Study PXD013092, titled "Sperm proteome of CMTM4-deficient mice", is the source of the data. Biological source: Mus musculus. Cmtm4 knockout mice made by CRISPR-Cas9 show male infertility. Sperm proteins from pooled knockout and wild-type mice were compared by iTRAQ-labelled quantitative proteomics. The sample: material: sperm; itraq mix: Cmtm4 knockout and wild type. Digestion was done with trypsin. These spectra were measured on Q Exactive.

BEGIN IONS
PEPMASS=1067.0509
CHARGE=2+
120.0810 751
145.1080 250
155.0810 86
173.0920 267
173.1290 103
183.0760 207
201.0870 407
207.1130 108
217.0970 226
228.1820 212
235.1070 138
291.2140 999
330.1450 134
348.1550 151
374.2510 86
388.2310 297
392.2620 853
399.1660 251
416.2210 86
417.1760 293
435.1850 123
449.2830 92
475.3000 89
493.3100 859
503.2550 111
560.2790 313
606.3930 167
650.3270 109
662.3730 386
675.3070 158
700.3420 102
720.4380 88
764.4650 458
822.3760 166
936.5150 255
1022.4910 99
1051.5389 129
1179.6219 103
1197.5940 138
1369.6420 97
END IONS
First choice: EAFSLFDK(itraq4)DGDGTITTK(itraq4)
Match confidence: 0.99
Molecular formula: C89[13C]6H149N21[15N]2O32; Calculated monoisotopic mass: 2132.0881 Da; Precursor mass error: -0.4 ppm; Explained intensity: 84%; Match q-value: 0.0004; Measured neutral mass: 2132.087 Da; Order taken from the database: E1-A2, L5-D7, G10-D11, G12-T13
Ions assigned: y1 = 291.21, y3 = 493.31, y2 = 392.26, imm(F) = 120.08, y6 = 764.47, b2 = 201.09, y10++ = 662.37, int. DK(itraq4)DG = 560.28, int. DK(itraq4) = 388.23, b4-H2O = 417.18, a2 = 173.09, y8 = 936.52, cleaved tag = 145.11, int. FS-H2O = 217.10, b2-H2O = 183.08, y4 = 606.39, b3 = 348.16, int. FS = 235.11, b9 = 1197.59, b3-H2O = 330.15, y9 = 1051.54, b4 = 435.19, int. DK(itraq4)D = 503.26, int. FDK(itraq4)D = 650.33, int. FS-CO = 207.11, b11 = 1369.64, y3-H2O = 475.30, y2-H2O = 374.25